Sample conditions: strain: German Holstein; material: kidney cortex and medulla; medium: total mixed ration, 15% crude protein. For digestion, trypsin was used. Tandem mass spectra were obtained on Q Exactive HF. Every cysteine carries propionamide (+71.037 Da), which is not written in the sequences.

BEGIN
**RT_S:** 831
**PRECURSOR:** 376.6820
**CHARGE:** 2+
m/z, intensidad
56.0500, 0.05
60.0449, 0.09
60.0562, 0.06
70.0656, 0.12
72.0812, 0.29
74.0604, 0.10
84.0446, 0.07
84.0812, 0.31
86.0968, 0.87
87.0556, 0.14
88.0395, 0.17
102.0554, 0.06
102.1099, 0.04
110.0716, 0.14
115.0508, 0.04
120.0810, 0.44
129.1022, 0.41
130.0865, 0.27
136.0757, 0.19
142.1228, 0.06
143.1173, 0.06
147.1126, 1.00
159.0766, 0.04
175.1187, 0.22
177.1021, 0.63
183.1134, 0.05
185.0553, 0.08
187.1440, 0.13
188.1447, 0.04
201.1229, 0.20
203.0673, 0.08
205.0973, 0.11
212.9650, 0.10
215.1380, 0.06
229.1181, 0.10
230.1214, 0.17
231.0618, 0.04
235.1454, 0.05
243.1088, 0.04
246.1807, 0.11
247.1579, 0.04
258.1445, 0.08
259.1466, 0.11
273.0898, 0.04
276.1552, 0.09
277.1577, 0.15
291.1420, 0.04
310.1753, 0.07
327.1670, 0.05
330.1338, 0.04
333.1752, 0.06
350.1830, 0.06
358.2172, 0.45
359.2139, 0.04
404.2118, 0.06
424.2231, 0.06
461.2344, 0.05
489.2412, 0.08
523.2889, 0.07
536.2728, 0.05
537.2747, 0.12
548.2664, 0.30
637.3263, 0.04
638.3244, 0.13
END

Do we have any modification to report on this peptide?
No.

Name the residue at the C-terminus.
Lysine, i.e. K.

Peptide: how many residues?
The peptide is 8 residues long.

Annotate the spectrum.
147.11 y(1) | 177.10 a(2) | 120.08 Imm-F | 129.10 y(1)-H2O | 84.08 Imm-K-NH3 | 548.27 y(6) | 130.09 y(1)-NH3 | 205.10 b(2) | 276.16 y(2) | 60.04 Imm-S | 258.14 y(2)-H2O | 84.04 Imm-E-H2O | 333.18 y(3) | 404.21 y(4) | 102.06 Imm-E | 461.23 y(5)

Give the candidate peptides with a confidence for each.
GFSGAGEK (0.99)